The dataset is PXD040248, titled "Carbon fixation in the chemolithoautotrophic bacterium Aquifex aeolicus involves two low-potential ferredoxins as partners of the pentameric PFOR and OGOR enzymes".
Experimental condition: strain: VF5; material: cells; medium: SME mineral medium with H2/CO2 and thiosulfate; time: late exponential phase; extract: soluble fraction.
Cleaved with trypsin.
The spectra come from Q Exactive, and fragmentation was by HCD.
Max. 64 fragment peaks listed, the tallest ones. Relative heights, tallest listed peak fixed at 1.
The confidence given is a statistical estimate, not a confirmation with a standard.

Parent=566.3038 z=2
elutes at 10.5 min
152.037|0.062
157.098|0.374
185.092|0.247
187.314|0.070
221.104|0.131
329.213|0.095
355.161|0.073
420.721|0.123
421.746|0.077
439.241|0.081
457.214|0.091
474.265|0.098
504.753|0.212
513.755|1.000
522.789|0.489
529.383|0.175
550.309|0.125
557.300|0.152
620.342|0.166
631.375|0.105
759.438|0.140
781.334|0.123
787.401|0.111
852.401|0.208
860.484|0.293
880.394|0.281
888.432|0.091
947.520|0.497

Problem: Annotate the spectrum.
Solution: 631.375 = y5 | 759.438 = y6 | 860.484 = y7 | 947.520 = y8 | 474.265 = y8^2+ | 522.789 = y9^2+ | 185.092 = b2 | 421.746 = y7-H2O^2+ | 355.161 = b4-H2O | 157.098 = a2 | 557.300 = precursor-H2O^2+

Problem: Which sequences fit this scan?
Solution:
#1 SPSTQENLKK (confidence 99%)

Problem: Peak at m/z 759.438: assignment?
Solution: It is y6 at m/z 759.438: the last 6 residues (QENLKK), charge 1+.

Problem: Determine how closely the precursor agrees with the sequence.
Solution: Referenced to the computed m/z of 566.3039, the error is -0.1 ppm.

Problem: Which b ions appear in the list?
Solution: b2.

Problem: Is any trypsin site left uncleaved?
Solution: The number of missed sites is 1: after K9.